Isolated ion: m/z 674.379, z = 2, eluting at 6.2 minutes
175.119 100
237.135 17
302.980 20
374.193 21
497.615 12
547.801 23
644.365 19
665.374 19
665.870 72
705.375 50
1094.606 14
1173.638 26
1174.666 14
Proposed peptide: VHHLRPAPGAHR
Reliability: fairly high
Mods: none
Formula: C59H94N24O13
Calculated mass: 1346.7432 Da
Share of listed intensity explained: 84%
Order not shown by the fragments: V1-H2, L4-R5, P6-H11
Peaks accounted for: 175.119 is y1; 237.135 is b2; 374.193 is b3; 547.801 is y10-NH3^2; 665.374 is precursor-H2O^2; 665.870 is precursor-NH3^2; 705.375 is y7; 1094.606 is y10-NH3; 1173.638 is b11

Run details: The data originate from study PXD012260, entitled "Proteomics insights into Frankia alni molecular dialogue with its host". This one is from Frankia alni ACN14a. Sample details: strain: ACN14a. Proteins were cut into peptides with trypsin. Acquisition was done on Q Exactive.